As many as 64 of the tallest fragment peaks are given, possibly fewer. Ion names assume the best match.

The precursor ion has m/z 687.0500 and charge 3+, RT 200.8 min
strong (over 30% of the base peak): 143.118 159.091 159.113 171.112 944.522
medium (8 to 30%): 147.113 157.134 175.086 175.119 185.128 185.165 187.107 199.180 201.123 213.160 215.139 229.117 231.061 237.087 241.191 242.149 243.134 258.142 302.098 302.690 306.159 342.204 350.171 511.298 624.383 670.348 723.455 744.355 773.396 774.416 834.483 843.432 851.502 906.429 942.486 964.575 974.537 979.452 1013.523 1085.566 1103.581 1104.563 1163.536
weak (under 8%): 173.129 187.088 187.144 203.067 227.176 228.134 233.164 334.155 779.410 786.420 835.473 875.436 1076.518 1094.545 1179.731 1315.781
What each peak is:
- y1, 147.113
- y3++, 159.113
- y5, 511.298
- y6, 624.383
- y7, 723.455
- y8, 851.502
- y9, 964.575
- y12, 1315.781
- y17++, 944.522
- b2, 171.112
- b3, 258.142
- b10, 1094.545
- b14++, 774.416
- y2-NH3, 201.123
- y8-NH3, 834.483
- b10-H2O, 1076.518
- a2, 143.118
Possible identities:
* GLSDEQIHTILQVLGHVAK via the M+1 peak, probability 0.90
Protein's organism: Homo sapiens
Observed mass: 2058.128 Da (M+1 peak)
Order not shown by the fragments: G1-L2, D4-I7, H8-I10, G15-H16, V17-A18

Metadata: Biological source: Homo sapiens. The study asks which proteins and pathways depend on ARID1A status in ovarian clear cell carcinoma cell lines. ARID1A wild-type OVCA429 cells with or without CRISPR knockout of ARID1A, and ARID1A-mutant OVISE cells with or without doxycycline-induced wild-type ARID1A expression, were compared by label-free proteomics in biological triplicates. Sample details: strain: OVISE; material: cultured cells; genotype: ARID1A mutant with tet-inducible wild-type ARID1A; treatment: vehicle (DMSO); time: 96 h; medium: RPMI 1640 with 10% fetal calf serum. Enzyme: trypsin. Fragmentation mode: HCD.